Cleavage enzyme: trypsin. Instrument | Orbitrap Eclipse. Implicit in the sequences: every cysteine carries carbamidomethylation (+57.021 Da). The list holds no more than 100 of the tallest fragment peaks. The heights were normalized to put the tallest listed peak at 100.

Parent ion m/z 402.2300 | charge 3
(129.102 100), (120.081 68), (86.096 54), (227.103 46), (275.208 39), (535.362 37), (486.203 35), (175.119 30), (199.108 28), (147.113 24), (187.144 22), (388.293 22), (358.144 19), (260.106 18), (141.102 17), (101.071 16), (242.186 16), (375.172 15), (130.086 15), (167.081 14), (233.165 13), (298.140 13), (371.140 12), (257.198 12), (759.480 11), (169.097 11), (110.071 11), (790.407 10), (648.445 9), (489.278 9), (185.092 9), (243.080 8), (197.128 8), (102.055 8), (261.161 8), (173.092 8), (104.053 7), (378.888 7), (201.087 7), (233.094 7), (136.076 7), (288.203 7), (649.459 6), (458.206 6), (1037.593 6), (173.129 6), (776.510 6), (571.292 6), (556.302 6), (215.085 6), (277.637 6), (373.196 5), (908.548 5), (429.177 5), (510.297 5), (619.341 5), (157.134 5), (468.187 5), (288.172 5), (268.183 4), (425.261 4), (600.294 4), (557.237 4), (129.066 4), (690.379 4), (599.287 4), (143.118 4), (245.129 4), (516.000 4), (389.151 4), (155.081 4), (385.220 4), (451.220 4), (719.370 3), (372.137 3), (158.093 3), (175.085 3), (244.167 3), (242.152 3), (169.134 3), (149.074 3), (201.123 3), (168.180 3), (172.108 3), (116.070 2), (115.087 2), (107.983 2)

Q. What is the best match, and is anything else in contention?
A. APEMQIFLKK
Est. probability: 99%

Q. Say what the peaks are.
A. 129.102 is y1-H2O, 120.081 is imm(F), 86.096 is imm(L/I), 275.208 is y2, 535.362 is y4, 486.203 is internal PEMQ, 147.113 is y1, 388.293 is y3, 358.144 is internal PEM, 141.102 is a2, 101.071 is imm(Q), 130.086 is y1-NH3, 298.140 is b3, 371.140 is internal EMQ-H2O, 257.198 is y2-H2O, 759.480 is y6-NH3, 169.097 is b2, 648.445 is y5, 102.055 is imm(E), 104.053 is imm(M), 776.510 is y6, 429.177 is b4, 268.183 is y4^2+, 557.237 is b5, 599.287 is internal PEMQI, 389.151 is internal EMQ

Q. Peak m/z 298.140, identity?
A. m/z 298.140: b3, the first 3 residues (APE), charge 1+.

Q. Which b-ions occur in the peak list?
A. b2, b3, b4 and b5.

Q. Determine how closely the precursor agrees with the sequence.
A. The calculated m/z comes out at 402.2301, for an error of -0.3 ppm.